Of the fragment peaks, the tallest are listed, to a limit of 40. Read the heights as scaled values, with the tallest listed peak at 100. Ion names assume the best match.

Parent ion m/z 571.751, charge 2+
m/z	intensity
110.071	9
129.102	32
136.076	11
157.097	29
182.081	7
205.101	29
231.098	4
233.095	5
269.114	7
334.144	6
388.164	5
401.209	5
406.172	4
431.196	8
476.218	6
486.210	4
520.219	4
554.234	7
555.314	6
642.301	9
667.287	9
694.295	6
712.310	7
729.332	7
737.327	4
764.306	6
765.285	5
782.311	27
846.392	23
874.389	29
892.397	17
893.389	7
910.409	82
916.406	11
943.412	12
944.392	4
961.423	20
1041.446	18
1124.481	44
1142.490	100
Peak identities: 110.071 immonium H, 136.076 immonium Y, 182.081 y1, 205.101 a2, 233.095 b2, 269.114 y2, 334.144 y5^2+, 388.164 y3-H2O, 406.172 y3, 476.218 b4, 486.210 internal FNHS, 520.219 y4, 667.287 y5, 737.327 b6, 764.306 y6-H2O, 765.285 y6-NH3, 782.311 y6, 846.392 a7, 874.389 b7, 892.397 y7-H2O, 893.389 y7-NH3, 910.409 y7, 943.412 b8-H2O, 944.392 b8-NH3, 961.423 b8, 1041.446 y8, 1142.490 p
Peptide call: TMKDFNHSY - very high
Share of listed intensity explained: 72%
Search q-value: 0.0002
Protein: Transmembrane protein 50A (TMEM50A, O95807)
Residues: 48-56
Species: Homo sapiens
Residues whose order the peaks leave open: none

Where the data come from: Source organism: Homo sapiens. Conditions of this sample: material: primary tumor tissue (colon); clinical group: colorectal adenocarcinoma; extract: HLA class I peptides (W6/32 immunoprecipitation). Peptides analyzed as is, no protease digest. The spectra were recorded on Orbitrap Ascend.